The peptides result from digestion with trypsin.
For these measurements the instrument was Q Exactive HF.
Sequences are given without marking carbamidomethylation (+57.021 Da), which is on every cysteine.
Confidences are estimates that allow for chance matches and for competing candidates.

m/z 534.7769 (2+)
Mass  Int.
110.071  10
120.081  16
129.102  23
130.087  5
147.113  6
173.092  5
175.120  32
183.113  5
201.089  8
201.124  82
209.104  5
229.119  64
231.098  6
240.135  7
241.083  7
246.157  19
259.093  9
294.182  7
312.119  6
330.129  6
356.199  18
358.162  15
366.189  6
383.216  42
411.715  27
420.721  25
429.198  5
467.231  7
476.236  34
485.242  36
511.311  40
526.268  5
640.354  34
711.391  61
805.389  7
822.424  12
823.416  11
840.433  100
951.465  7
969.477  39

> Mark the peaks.
- y1, 175.120
- y2, 246.157
- y3, 383.216
- y4, 511.311
- y5, 640.354
- y6, 711.391
- y6²⁺, 356.199
- y7, 840.433
- y7²⁺, 420.721
- y8, 969.477
- y8²⁺, 485.242
- b2, 229.119
- b3, 358.162
- b4, 429.198
- y3-NH3, 366.189
- y7-H2O, 822.424
- y7-H2O²⁺, 411.715
- y8-H2O, 951.465
- y8-H2O²⁺, 476.236
- b7-H2O, 805.389
- a2, 201.124
- parent-NH3²⁺, 526.268
- int. EA-CO, 173.092
- int. EA, 201.089
- int. HA, 209.104
- int. EE-CO, 231.098
- int. EE-H2O, 241.083
- int. EE, 259.093
- int. EEA-H2O, 312.119
- int. EEA, 330.129
- imm. H, 110.071

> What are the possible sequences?
VEEAEKHAR, 99%

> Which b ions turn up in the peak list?
b2, b3 and b4.

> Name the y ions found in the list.
y1, y2, y3, y4, y5, y6, y7 and y8.